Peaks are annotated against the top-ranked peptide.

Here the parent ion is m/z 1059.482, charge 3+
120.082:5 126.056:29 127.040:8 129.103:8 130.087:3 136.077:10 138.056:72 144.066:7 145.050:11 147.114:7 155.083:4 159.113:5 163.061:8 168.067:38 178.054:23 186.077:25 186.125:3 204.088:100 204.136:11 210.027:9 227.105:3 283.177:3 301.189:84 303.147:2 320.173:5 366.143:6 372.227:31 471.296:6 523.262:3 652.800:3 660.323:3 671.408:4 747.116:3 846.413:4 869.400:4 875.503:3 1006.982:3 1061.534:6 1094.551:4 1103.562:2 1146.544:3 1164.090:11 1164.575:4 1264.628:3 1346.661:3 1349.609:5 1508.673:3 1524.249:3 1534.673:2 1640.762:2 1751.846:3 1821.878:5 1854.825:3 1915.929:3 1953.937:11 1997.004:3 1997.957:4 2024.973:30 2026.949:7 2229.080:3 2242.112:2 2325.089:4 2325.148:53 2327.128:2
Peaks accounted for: 147.114: y1 | 204.136: y2 | 301.189: y3 | 372.227: y4 | 471.296: y5 | 671.408: y7 | 875.503: y9 | 320.173: b2 | 846.413: b7 | 652.800: b12^2 | 1821.878: b17 | 129.103: y1-H2O | 130.087: y1-NH3 | 186.125: y2-H2O | 283.177: y3-H2O | 303.147: b2-NH3 | 138.056: HexNAc fragment | 144.066: HexNAc fragment | 168.067: HexNAc-2H2O | 186.077: HexNAc-H2O | 204.088: HexNAc | 366.143: HexHexNAc | 1061.534: Y0^2 | 1264.628: Y2^2 | 2325.148: Y1 | 155.083: int(PG) | 227.105: int(PE) | 120.082: imm F | 136.077: imm Y
Potential peptides: {"YRPENSVAN[Glycan:HexNAc2Hex4]DTGFTVVAPGK": 0.90}
Modified residues: an N-glycan of composition HexNAc2Hex4 on N9
Calculated mass: 3175.4191 Da
Bonds covered: 10 of 19
Source protein: Cathepsin L2 (CTSV, O60911)
Location: 213-232

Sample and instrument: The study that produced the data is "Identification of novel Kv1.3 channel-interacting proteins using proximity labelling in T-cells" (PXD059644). Source organism: Homo sapiens. The sample: strain: Jurkat clone E6-1; material: cells; medium: RPMI-1640 with 10% FBS. The sample was digested using trypsin. Acquisition instrument: Q Exactive. Fragment peaks have been charge-reduced to 1+ wherever their charge could be determined.